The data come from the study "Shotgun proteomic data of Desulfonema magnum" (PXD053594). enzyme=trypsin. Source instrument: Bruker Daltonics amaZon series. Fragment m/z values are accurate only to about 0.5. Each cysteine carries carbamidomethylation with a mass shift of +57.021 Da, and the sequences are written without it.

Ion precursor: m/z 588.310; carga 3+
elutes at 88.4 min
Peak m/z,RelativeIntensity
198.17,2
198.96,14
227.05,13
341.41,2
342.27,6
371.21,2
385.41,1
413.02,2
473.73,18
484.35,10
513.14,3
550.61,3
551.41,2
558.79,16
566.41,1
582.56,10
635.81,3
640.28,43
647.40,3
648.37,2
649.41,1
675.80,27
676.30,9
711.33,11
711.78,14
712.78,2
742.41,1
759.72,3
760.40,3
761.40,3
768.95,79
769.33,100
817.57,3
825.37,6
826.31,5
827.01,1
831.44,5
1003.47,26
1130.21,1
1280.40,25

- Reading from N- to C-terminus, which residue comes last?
  Arginine, i.e. R.

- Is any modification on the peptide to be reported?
  No.

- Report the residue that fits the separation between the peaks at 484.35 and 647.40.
  The gap amounts to 163.05; the matching residue is tyrosine (Y) at residue mass 163.06.

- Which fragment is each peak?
  - 831.44: y7
- 473.73: y8++
- 1003.47: y9
- 558.79: y10++
- 640.28: y11++
- 675.80: y12++
- 711.78: y13++
- 769.33: y14++
- 513.14: y14+++
- 825.37: y15++
- 227.05: b2
- 342.27: b3
- 484.35: b5
- 647.40: b6
- 817.57: b8
- 582.56: p-H2O+++

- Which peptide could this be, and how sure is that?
  ILDAAYIGDEHYGVAR
Estimated probability: 0.99